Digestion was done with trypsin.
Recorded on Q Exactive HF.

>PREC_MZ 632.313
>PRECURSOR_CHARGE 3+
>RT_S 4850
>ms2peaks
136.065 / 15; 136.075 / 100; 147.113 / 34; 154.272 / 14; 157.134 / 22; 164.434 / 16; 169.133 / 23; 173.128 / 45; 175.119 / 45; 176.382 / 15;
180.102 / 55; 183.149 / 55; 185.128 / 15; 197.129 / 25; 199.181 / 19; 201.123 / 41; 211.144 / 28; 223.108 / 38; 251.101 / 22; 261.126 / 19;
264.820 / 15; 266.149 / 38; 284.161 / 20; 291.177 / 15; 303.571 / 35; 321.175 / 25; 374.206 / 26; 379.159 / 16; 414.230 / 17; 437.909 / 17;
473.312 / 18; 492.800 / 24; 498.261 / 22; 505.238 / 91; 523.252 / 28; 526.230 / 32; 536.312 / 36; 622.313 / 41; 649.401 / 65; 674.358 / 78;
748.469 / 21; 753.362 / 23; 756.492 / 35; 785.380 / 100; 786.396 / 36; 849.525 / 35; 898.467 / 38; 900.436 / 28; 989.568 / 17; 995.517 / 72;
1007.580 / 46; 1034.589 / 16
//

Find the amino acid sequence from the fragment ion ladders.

Precursor m/z 632.313, charge 3+, neutral mass 1893.917 Da.

We read the y series from the C-terminus, starting from water plus a proton (19.018):
y1 147.113: +128.095 = K
y(n) 321.175: +174.062 = possibly C(+71.04), or S + S
y(n) 523.252: +202.077 = a mass that would fit A + M, or D + S, or T + T
y(n) 622.313: +99.061 = V
y(n) 785.380: +163.067 = Y
y(n) 898.467: +113.087 = L/I
y(n) 995.517: +97.050 = P
MH+ minus the last y ion: 899.41 = residues not identified by this step

b ions: N-terminus first, starting mass one proton (1.007):
b2 251.101: +250.094 = a mass that would fit S + Y
b3 379.159: +128.058 = Q
b4 526.230: +147.071 = F
b6 753.362: +227.132 = a mass that would fit A + R, or L/I + N, or Q + V
b7 900.436: +147.074 = F

So far the sequence reads {250.094}QF{227.132}FPLYV{202.077}{174.062}K, with masses in place of the unread parts. I and L are not distinguished.

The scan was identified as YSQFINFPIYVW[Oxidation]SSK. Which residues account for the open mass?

250.094 = YS (calculated 250.095)
227.132 = IN (calculated 227.127)
202.077 = W[Oxidation] (calculated 202.074)
174.062 = SS (calculated 174.064)
Peptide mass: 1893.930 Da (calculated).

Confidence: 0.90
Explained peaks:
136.075: Y immonium
147.113: y1
183.149: internal-PI-CO
211.144: internal-PI
223.108: a2
251.101: b2
321.175: y3
374.206: internal-PIY
379.159: b3
498.261: y8(2+)
505.238: y4-H2O
523.252: y4
526.230: b4
622.313: y5
753.362: b6
785.380: y6
898.467: y7
900.436: b7
995.517: y8